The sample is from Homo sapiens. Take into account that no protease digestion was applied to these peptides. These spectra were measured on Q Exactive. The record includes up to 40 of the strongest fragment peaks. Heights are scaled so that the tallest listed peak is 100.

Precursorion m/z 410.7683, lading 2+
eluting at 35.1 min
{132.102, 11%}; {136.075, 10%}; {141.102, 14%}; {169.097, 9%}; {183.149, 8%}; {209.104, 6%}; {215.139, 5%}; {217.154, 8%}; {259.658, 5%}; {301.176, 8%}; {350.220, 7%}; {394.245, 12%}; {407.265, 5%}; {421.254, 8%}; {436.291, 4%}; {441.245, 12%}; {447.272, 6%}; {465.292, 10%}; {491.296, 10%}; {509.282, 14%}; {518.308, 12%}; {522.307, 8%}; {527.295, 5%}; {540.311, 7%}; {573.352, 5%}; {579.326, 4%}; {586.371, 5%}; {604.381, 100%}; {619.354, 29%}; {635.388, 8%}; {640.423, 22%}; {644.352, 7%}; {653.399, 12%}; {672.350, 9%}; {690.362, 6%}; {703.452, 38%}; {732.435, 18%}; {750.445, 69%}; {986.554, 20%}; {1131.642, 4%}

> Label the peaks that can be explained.
217.154 = y2 +VV; 394.245 = b4; 491.296 = b5 +P; 604.381 = b6 +L; 703.452 = b7 +V; 586.371 = b6-H2O; 407.265 = internal PPLV

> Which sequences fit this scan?
* KPAPPLVV, very high, 98%
Probably co-isolated: APLVHATL [z=2] - 132.102 = y1; 169.097 = b2; 441.245 = y4; 518.308 = b5; 540.311 = y5; 653.399 = y6; 750.445 = y7